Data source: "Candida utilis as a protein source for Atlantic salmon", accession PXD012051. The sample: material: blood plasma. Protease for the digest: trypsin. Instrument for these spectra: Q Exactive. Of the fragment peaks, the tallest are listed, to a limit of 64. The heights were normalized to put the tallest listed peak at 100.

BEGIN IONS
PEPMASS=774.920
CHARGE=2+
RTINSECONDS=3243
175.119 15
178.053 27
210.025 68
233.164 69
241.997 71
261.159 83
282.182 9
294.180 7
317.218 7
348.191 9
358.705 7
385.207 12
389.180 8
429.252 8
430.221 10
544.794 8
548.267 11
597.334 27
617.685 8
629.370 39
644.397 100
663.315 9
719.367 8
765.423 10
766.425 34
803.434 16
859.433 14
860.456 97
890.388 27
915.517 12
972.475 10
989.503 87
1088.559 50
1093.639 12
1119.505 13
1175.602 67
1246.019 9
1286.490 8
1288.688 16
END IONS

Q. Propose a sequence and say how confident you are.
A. LFLSVEGSSPTQKR
How sure: 99%

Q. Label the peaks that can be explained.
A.
175.119 y1+
233.164 a2+
261.159 b2+
348.191 int. FLS
544.794 y10++
629.370 y5+
803.434 y7+
860.456 y8+
972.475 y9-NH3+
989.503 y9+
1088.559 y10+
1175.602 y11+
1288.688 y12+

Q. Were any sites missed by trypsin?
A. missed=1; after K13.